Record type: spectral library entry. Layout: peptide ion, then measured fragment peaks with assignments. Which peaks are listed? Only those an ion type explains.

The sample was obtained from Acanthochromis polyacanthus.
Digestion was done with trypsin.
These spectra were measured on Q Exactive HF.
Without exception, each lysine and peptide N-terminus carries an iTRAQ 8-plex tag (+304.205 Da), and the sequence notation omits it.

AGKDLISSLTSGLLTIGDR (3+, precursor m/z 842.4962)
175.119	100	y1
305.210	19	cleaved tag
330.140	9	y3-NH3
347.167	21	y3
376.247	53	b1
433.272	9	b2
460.251	13	y4
490.801	35	b4 2+
547.343	18	b5 2+
561.291	26	y5
674.383	27	y6
787.463	12	y7
789.475	13	b10-NH3 2+
844.485	34	y8
931.519	49	y9
1032.568	75	y10
1145.656	23	y11
1232.696	28	y12
1319.723	55	y13
1432.804	16	y14
1545.880	19	y15
ID confidence: firm, 99%

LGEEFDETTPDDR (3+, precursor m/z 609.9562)
102.055	70	E immonium
175.119	100	y1
290.145	79	y2
305.209	21	cleaved tag
418.295	57	b1
475.318	29	b2
502.224	56	y4
604.359	43	b3
733.399	55	b4
815.350	20	y7-H2O
930.372	27	y8-H2O
ID confidence: firm, 99%

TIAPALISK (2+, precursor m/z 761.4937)
141.102	35	AP-CO internal
169.097	7	AP internal
282.181	21	IAP internal
305.210	32	cleaved tag
406.257	68	b1
451.315	40	y1
491.348	22	a2
501.331	29	b2-H2O
519.344	67	b2
538.349	47	y2
562.386	10	a3
572.367	8	b3-H2O
590.379	100	b3
651.433	21	y3
758.467	22	b5
764.509	7	y4
871.553	25	b6
932.608	60	y6
984.635	16	b7
1003.637	19	y7
ID confidence: firm, 99%

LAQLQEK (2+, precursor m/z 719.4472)
305.209	66	cleaved tag
390.301	18	a1
418.295	100	b1
451.316	52	y1
489.333	28	b2
580.358	15	y2
617.390	34	b3
730.480	14	b4
987.569	12	b6
1020.601	25	y6
ID confidence: firm, 99%